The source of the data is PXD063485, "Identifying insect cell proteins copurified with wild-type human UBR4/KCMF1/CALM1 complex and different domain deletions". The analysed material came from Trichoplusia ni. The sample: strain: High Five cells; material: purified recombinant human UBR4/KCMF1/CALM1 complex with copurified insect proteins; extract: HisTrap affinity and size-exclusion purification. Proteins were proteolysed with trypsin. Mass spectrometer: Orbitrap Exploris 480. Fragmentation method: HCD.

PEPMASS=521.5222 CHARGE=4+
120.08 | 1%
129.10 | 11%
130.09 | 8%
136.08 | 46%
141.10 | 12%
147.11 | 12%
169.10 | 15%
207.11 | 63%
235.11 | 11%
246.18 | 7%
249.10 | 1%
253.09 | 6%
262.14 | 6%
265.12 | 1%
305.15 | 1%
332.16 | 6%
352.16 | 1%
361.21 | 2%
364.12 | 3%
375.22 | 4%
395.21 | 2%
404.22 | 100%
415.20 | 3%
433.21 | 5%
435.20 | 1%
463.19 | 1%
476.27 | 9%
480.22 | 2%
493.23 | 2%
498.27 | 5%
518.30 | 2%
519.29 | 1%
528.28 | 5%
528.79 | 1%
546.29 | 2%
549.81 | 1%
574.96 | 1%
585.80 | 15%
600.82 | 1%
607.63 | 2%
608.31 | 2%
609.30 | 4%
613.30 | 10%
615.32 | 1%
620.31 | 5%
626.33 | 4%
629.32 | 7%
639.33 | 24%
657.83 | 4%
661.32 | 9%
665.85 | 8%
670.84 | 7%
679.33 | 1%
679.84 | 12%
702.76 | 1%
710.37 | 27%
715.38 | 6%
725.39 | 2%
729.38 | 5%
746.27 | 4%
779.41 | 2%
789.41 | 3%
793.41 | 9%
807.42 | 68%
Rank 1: (+57.02)-RLIGREWSDSTVQHDVK
Estimated probability: 0.45
Next best: RLIGRE(+57.02)WSDSTVQHDVK, 0.10
The fragments leave the site open.
Annotation for the leading candidate: 147.11: y1, 246.18: y2, 361.21: y3, 498.27: y4, 626.33: y5, 725.39: y6, 585.80: b9 2+, 629.32: b10 2+, 679.84: b11 2+, 729.38: b12 2+, 793.41: b13 2+, 574.96: b14 3+, 613.30: b15 3+, 129.10: y1-H2O, 130.09: y1-NH3, 608.31: y5-H2O, 609.30: y5-NH3, 305.15: y5-NH3 2+, 519.29: b8-H2O 2+, 620.31: b10-H2O 2+, 670.84: b11-H2O 2+, 352.16: internal HDV, 480.22: internal VQHD